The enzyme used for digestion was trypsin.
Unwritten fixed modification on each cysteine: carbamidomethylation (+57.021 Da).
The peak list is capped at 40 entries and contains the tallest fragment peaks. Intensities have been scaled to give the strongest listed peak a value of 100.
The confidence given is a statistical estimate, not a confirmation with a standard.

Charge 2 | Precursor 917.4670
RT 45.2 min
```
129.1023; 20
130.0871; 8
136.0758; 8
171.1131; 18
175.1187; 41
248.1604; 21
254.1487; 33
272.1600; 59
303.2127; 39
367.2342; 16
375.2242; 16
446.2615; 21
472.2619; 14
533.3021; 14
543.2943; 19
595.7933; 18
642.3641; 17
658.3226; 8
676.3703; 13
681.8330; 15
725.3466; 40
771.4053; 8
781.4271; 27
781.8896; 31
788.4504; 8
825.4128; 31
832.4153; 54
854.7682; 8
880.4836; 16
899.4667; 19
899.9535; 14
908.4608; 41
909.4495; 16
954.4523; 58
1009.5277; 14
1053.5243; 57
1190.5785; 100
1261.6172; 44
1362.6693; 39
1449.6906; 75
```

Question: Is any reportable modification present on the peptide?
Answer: No, there is none to report.

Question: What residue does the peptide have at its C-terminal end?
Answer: Arginine, symbol R.

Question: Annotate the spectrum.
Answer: 175.1187 (y1), 303.2127 (y2), 533.3021 (y4), 825.4128 (y6), 954.4523 (y7), 1053.5243 (y8), 1190.5785 (y9), 595.7933 (y9++), 1261.6172 (y10), 1362.6693 (y11), 681.8330 (y11++), 1449.6906 (y12), 725.3466 (y12++), 781.8896 (y13++), 832.4153 (y14++), 171.1131 (b2), 272.1600 (b3), 781.4271 (b8), 880.4836 (b9), 1009.5277 (b10), 254.1487 (b3-H2O), 367.2342 (b4-H2O), 908.4608 (p-H2O++), 136.0758 (imm Y)

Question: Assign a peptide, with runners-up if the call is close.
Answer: {"GITISTAHVEYETEKR": 0.99}

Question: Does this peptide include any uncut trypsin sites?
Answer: The chain stayed uncut after K15, which makes 1.

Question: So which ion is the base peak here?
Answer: Identity of m/z 1190.5785: y9 - the last 9 residues (HVEYETEKR), charge 1+.